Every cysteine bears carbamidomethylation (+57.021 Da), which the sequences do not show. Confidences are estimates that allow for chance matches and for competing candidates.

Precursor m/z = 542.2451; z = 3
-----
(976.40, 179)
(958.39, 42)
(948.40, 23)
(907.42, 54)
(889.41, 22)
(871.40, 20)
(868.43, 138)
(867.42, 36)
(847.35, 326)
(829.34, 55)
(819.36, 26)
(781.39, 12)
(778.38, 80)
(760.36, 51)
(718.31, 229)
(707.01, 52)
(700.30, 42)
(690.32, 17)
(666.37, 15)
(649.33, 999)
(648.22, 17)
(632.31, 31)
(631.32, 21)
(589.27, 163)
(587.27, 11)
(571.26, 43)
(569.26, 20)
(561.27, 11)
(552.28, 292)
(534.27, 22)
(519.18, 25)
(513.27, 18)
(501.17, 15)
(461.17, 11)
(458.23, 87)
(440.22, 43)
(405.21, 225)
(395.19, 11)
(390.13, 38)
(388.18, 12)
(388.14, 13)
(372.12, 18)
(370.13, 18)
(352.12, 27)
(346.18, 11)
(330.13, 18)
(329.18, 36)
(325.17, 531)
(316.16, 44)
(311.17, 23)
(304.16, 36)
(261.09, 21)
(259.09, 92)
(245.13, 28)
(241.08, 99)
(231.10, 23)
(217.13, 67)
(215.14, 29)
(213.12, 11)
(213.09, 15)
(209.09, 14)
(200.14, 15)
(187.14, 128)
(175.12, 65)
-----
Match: KAEEMEEEPFTER (prob. 99%)
Precursor mass error: +3.0 ppm
Intensity explained: 88%
Backbone bonds with an ion: 11 of 12
Protein match: Thyroid hormone receptor-associated protein 3 (Thrap3, A0A8C2LF43)
Location: 482-494
Observed mass: 1623.713 Da
Order taken from the database: K1-A2
Ions assigned: 175.12 y1 | 200.14 b2 | 213.09 int. TE-H2O | 217.13 int. PF-CO | 231.10 int. TE | 241.08 int. EE-H2O | 245.13 int. PF | 259.09 int. EE | 261.09 int. EM | 304.16 y2 | 311.17 b3-H2O | 316.16 y5-H2O²⁺ | 325.17 y5²⁺ | 329.18 b3 | 330.13 int. AEE | 346.18 int. PFT | 370.13 int. EEE-H2O | 372.12 int. EEM-H2O | 388.14 int. EEE | 388.18 y3-NH3 | 390.13 int. EEM | 405.21 y3 | 440.22 b4-H2O | 458.23 b4 | 461.17 int. AEEM | 519.18 int. EEME | 534.27 y4-H2O | 552.28 y4 | 561.27 a5 | 571.26 b5-H2O | 589.27 b5 | 631.32 y5-H2O | 632.31 y5-NH3 | 649.33 y5 | 690.32 a6 | 700.30 b6-H2O | 718.31 b6 | 760.36 y6-H2O | 778.38 y6 | 819.36 a7 | 829.34 b7-H2O | 847.35 b7 | 889.41 y7-H2O | 907.42 y7 | 948.40 a8 | 958.39 b8-H2O | 976.40 b8

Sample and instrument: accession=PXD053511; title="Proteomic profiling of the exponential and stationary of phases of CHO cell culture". The sample was sourced from Cricetulus griseus. Proteolysis was carried out with trypsin. Note that the data were acquired on Orbitrap Eclipse with HCD fragmentation.